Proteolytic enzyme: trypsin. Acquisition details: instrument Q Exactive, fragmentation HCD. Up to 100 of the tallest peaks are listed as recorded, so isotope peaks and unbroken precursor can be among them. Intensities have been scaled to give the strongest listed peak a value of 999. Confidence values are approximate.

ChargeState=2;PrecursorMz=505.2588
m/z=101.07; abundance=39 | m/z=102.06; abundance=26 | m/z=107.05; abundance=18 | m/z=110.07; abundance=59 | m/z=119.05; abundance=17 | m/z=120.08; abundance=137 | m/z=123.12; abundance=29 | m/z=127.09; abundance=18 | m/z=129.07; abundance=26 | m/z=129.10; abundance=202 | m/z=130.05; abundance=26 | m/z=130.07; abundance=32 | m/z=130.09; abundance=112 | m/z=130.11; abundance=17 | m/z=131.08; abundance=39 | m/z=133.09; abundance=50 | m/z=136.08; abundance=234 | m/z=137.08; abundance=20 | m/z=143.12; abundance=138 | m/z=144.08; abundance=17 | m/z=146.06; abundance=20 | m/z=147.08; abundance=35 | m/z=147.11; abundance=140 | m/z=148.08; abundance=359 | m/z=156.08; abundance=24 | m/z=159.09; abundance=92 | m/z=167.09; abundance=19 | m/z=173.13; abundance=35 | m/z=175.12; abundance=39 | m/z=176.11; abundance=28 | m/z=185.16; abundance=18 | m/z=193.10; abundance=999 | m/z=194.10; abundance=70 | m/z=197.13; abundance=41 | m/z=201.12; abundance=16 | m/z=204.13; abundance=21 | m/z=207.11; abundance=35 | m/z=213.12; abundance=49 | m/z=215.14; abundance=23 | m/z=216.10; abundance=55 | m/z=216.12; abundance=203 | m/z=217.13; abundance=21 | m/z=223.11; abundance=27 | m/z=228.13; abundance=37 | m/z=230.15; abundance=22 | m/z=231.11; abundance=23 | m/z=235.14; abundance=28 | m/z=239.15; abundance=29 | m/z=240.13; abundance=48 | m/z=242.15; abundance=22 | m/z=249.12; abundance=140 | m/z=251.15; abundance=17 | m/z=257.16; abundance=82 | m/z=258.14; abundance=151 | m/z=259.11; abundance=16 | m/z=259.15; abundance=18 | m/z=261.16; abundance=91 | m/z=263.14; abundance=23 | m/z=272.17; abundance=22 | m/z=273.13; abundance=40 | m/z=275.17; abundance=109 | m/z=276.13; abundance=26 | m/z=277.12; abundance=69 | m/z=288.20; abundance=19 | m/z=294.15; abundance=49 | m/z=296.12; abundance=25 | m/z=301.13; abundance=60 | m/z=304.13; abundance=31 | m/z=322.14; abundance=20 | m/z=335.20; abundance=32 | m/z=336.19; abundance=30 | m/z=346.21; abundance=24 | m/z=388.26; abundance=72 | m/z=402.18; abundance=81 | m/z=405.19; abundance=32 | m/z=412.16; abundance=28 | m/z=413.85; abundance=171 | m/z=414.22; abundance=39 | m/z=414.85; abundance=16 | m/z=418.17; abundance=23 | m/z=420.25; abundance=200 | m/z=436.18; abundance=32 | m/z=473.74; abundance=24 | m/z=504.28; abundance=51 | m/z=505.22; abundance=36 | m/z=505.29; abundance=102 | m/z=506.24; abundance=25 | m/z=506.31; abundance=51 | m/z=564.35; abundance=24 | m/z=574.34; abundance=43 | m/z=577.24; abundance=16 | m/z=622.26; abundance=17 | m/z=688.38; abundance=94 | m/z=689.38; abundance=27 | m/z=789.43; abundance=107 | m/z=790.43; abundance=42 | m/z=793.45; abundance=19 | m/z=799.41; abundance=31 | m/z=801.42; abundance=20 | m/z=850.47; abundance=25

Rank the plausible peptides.
[+57.0215]-YTNWIQK [0.90]

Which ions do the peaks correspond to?
immonium Q at 101.07, y1-18 at 129.10, y1-17 at 130.09, immonium Y at 136.08, immonium Y M+1 at 137.08, y1 at 147.11, immonium W at 159.09, a1 at 193.10, a1 M+1 at 194.10, y2-18 at 257.16, y2-17 at 258.14, y2-17 M+1 at 259.15, y2 at 275.17, a2 at 294.15, b2-18 at 304.13, b2 at 322.14, y3 at 388.26, int. TNW at 402.18, int. NWI at 414.22, b3-18 at 418.17, b3 at 436.18, y4 at 574.34, b4 at 622.26, y5 at 688.38, y5 M+1 at 689.38, y6 at 789.43, y6 M+1 at 790.43